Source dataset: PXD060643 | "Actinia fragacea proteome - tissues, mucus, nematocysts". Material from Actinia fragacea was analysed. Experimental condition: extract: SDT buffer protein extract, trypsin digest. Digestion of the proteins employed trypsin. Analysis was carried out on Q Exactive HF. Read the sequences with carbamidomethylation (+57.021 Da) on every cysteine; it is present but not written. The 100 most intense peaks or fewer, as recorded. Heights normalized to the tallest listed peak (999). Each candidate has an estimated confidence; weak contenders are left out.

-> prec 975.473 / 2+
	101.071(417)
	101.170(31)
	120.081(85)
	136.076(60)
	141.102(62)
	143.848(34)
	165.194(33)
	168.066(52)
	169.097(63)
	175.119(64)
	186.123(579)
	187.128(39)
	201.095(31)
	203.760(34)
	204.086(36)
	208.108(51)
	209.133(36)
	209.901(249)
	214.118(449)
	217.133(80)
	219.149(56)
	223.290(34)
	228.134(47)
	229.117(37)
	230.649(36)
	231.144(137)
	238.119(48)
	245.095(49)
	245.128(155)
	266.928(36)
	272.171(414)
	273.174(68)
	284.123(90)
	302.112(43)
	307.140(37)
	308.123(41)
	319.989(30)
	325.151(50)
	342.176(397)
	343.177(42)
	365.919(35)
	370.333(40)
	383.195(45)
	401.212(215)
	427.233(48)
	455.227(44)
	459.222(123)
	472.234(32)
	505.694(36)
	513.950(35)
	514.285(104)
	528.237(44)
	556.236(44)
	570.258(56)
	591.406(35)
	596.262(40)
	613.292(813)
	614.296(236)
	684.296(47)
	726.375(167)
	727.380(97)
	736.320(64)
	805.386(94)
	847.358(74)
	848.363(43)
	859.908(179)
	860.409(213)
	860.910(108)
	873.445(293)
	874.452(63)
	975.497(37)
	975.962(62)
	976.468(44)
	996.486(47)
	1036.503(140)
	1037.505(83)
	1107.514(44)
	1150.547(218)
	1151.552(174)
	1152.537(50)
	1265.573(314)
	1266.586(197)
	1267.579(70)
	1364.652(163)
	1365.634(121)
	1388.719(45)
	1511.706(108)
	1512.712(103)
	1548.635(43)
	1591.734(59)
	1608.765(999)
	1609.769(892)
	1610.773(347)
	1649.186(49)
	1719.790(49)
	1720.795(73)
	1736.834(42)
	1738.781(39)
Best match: NVQPFVDNYFLPDEPR 0.99
PTMs: none; Elemental formula: C90H128N22O27; Cleavages seen: 13 of 15; Protein: Cholinesterase 2-like (LOC116287340, A0A6P8HBK9); Position in protein: 307-322; Observed mass: 1948.931 Da; Stretches of unproven order: N1-V2, P12-D13
Annotation: y1 +R = 175.119, y2 +P = 272.171, y3 +E = 401.212, y5 +PD = 613.292, y6 +L = 726.375, y7 +F = 873.445, y8 +Y = 1036.503, y9 +N = 1150.547, y10 +D = 1265.573, y11 +V = 1364.652, y12 +F = 1511.706, y13 +P = 1608.765, y14 +Q = 1736.834, b2 +NV = 214.118, b3 +Q = 342.176, y5-NH3 = 596.262, y13-NH3 = 1591.734, y14-NH3 = 1719.790, y14-H2O(2+) = 859.908, y14-NH3(2+) = 860.409, b3-NH3 = 325.151, a2 = 186.123, internal PF-CO = 217.133, internal VQ = 228.134, internal PF = 245.128, internal PFVD = 459.222, imm(Q) = 101.071, imm(F) = 120.081, imm(Y) = 136.076, a2 iso1 = 187.128, y2 iso1 = 273.174, b3 iso1 = 343.177, y5 iso1 = 614.296, y6 iso1 = 727.380, y14-NH3(2+) iso1 = 860.910, y7 iso1 = 874.452, y8 iso1 = 1037.505, y9 iso1 = 1151.552, y10 iso1 = 1266.586, y10 iso2 = 1267.579, y12 iso1 = 1512.712, y13 iso1 = 1609.769, y13 iso2 = 1610.773, y14-NH3 iso1 = 1720.795